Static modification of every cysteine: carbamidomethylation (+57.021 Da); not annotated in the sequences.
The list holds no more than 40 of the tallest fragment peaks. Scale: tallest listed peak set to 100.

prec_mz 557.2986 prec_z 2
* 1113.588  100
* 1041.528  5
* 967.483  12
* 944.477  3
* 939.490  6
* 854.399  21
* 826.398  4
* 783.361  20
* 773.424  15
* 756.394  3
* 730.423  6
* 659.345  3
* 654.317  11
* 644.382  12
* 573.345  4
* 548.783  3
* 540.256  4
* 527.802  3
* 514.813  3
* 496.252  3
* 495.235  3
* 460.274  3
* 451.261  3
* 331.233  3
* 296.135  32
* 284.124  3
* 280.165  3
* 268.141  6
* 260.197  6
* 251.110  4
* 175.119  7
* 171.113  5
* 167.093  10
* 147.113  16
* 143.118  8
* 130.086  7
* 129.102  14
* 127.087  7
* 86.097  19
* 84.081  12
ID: RDVPEGEALK, 90%
Modified residues: none
Chemical formula: C47H80N14O17
Theoretical neutral mass: 1112.5826 Da
Mass error: +0.1 ppm
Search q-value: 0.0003
Protein: Biphenyl dioxygenase system ferredoxin component (bphA3, A0A6F8PB52)
Species: Pseudomonas aeruginosa
Order not shown by the fragments: R1-G6
Fragment matches:
  1113.588 prec
  854.399 b8
  783.361 b7
  86.097 imm L/I
  147.113 y1
  129.102 y1-H2O
  967.483 b9
  84.081 imm K-NH3
  654.317 b6
  130.086 y1-NH3
  939.490 a9
  260.197 y2
  826.398 a8
  284.124 int(PEG)
  548.783 prec-NH3(2+)
  460.274 y4
  331.233 y3

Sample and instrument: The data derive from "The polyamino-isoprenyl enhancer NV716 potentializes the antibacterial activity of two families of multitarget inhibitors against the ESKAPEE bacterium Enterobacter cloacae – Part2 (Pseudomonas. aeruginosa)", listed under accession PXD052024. The sample was sourced from Pseudomonas aeruginosa BWHPSA046. Sample details: strain: PAO1; material: total cell lysate; extract: streptavidin enrichment of desthiobiotin-clicked proteins. Enzymatic digestion was performed using trypsin. MS instrument: Q Exactive Plus. Peaks come from MaxQuant's processed lists, in which most multiply charged fragments are given as 1+.